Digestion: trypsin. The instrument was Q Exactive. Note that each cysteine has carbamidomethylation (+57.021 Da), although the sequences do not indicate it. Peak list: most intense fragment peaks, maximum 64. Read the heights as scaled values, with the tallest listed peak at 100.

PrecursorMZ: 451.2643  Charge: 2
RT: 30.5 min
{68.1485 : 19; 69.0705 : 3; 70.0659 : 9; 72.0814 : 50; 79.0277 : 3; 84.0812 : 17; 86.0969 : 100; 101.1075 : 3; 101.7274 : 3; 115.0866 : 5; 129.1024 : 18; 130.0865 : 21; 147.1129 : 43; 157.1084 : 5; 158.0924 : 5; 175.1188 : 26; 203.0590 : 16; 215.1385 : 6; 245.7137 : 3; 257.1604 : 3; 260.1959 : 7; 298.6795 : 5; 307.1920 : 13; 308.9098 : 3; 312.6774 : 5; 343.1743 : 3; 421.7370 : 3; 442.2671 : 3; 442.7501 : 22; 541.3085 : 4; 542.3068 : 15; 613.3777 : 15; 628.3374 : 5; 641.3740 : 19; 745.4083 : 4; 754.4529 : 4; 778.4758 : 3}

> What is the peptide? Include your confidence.
RGEVVSVR
Chance of being right: 0.98
Lower-ranked matches: none found

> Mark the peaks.
72.0814  V immonium
157.1084  y1-H2O
158.0924  y1-NH3
175.1188  y1
257.1604  y2-NH3
343.1743  b3
442.2671  precursor-H2O²⁺
442.7501  precursor-NH3²⁺
541.3085  b5
628.3374  b6
745.4083  y7